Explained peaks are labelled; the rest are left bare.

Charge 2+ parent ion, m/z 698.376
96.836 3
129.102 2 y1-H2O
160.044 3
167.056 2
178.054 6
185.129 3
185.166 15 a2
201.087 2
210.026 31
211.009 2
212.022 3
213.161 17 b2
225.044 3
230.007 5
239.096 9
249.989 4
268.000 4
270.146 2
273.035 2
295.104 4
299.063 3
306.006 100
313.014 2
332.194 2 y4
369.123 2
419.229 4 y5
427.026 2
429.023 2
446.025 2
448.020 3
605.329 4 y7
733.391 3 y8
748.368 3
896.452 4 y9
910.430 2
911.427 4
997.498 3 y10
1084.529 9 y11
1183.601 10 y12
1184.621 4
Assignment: IVVSTYQSVSGAGK, 99%
Formula: C61H102N16O21
Calculated monoisotopic mass: 1394.7405 Da
Bond coverage: 8 of 13
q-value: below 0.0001
Observed mass: 1394.737 Da
Stretches of unproven order: I1-V2, S8-V9, G11-K14

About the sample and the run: Proteolysis was carried out with trypsin. The peptides were measured on Q Exactive.